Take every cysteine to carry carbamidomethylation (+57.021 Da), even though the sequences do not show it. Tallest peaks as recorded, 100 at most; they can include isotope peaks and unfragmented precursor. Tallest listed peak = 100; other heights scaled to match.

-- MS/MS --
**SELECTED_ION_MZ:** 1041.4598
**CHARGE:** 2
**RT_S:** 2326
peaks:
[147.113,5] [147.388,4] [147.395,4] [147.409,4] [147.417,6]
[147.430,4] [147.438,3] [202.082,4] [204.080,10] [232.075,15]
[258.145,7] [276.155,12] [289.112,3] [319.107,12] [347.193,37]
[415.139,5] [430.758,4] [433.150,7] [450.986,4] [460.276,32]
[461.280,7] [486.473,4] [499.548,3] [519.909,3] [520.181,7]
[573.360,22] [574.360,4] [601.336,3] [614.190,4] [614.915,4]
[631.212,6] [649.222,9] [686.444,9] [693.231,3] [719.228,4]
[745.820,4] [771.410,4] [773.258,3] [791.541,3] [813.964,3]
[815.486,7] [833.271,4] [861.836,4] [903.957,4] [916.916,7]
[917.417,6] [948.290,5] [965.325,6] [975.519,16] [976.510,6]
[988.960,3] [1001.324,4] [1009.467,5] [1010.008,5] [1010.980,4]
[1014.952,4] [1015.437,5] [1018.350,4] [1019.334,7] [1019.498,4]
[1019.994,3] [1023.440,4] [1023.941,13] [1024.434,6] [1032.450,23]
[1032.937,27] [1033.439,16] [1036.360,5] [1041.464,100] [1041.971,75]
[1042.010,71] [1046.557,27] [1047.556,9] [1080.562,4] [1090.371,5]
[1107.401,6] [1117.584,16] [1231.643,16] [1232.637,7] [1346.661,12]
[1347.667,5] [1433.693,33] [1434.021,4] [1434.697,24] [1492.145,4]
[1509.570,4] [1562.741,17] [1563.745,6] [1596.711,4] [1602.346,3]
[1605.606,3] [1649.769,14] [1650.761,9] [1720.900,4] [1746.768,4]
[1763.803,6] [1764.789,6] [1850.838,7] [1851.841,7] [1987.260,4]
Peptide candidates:
  CASNSESDNAACEILLAEK, 0.99
Mods: only the fixed ones | Chemical formula: C82H136N24O35S2 | Calculated monoisotopic mass: 2080.9041 Da | Intensity explained: 75% | Bonds covered: 17 of 18
Interpreted peaks: 1041.46 is precursor^2; 1041.97 is precursor^2 13C; 347.19 is y3; 1433.69 is y13; 460.28 is y4; 1046.56 is y9; 1032.94 is precursor-NH3^2; 1434.70 is y13 13C; 1032.45 is precursor-H2O^2; 573.36 is y5; 1562.74 is y14; 975.52 is y8; 1033.44 is precursor-NH3^2 13C; 1231.64 is y11; 1117.58 is y10; 232.08 is b2; 1649.77 is y15; 1346.66 is y12; 319.11 is b3; 276.16 is y2; 204.08 is a2; 1650.76 is y15 13C; 649.22 is b6; 1047.56 is y9 13C; 686.44 is y6; 916.92 is y17-H2O^2; 815.49 is y7; 520.18 is b5; 433.15 is b4; 461.28 is y4 13C; 258.15 is y2-H2O; 1851.84 is y17 13C; 1019.33 is b10-NH3; 1232.64 is y11 13C; 1850.84 is y17; 1107.40 is b11; 1563.75 is y14 13C; 631.21 is b6-H2O; 1763.80 is y16; 965.33 is b9; 917.42 is y17-H2O^2 13C; 1036.36 is b10; 415.14 is b4-H2O; 1347.67 is y12 13C; 147.11 is y1; 1090.37 is b11-NH3; 574.36 is y5 13C; 719.23 is b7-NH3; 202.08 is internal SN; 1018.35 is b10-H2O; 1509.57 is b14; 833.27 is b8-H2O; 1746.77 is y16-NH3; 289.11 is internal SNS; 1605.61 is b15-NH3

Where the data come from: Conditions of this sample: run type: standard. Peptides were fragmented with HCD. The sample consists of synthetic peptides.